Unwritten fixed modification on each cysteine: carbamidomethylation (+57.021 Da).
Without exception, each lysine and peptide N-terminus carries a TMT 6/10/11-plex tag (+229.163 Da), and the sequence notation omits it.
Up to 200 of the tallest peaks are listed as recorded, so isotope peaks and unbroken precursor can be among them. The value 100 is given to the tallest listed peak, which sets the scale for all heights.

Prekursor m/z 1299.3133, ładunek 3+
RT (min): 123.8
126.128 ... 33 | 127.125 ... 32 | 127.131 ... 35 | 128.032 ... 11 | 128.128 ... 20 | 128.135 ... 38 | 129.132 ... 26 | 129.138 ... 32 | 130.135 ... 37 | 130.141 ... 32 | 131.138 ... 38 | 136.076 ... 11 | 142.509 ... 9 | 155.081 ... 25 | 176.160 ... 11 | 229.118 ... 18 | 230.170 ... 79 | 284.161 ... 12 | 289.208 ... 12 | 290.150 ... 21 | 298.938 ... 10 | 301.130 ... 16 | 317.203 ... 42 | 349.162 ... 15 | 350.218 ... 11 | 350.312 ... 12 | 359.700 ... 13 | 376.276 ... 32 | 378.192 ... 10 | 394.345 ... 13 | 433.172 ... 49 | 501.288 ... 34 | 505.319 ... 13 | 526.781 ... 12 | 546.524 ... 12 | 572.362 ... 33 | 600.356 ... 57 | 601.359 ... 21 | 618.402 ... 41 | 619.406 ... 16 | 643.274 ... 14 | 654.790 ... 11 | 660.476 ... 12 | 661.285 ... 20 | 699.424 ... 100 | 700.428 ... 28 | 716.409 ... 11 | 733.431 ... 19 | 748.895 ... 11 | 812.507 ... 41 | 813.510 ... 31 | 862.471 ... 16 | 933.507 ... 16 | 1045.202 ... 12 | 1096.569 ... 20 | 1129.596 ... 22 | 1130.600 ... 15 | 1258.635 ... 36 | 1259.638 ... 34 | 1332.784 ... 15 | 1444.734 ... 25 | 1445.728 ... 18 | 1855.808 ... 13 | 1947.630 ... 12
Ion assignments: 126.13 is reporter, 127.13 is reporter, 127.13 is reporter, 128.13 is reporter, 128.14 is reporter, 129.13 is reporter, 129.14 is reporter, 130.14 is reporter, 130.14 is reporter, 131.14 is reporter, 136.08 is imm Y, 155.08 is internal-PG, 229.12 is internal-DL, 230.17 is intact tag, 284.16 is internal-PSV, 289.21 is a1, 301.13 is internal-HY, 317.20 is b1, 349.16 is internal-PNH, 376.28 is y1, 433.17 is internal-PGYD, 501.29 is b3, 505.32 is y2, 572.36 is a4, 600.36 is b4, 601.36 is b4 iso1, 618.40 is y3, 619.41 is y3 iso1, 661.29 is internal-PGYDLD, 699.42 is b5, 700.43 is b5 iso1, 716.41 is y4-NH3, 733.43 is y4, 812.51 is b6, 813.51 is b6 iso1, 862.47 is y5, 933.51 is y6, 1096.57 is y7, 1129.60 is b9, 1130.60 is b9 iso1, 1258.64 is b10, 1259.64 is b10 iso1, 1444.73 is y10, 1445.73 is y10 iso1
Best match: SPSVVISDDEPGYDLDLFCIPNHYAEDLEK
Assignment confidence: 99%
Modified residues: only the fixed ones
Protein match: Hypoxanthine-guanine phosphoribosyltransferase (Hprt1, P00493)
Protein positions: 5-34
Organism: Mus musculus
Measured neutral mass: 3894.918 Da

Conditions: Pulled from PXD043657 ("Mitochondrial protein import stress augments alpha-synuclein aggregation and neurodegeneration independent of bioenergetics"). The sample material stems from Mus musculus. The protease used was trypsin. Acquired on Orbitrap Fusion Lumos.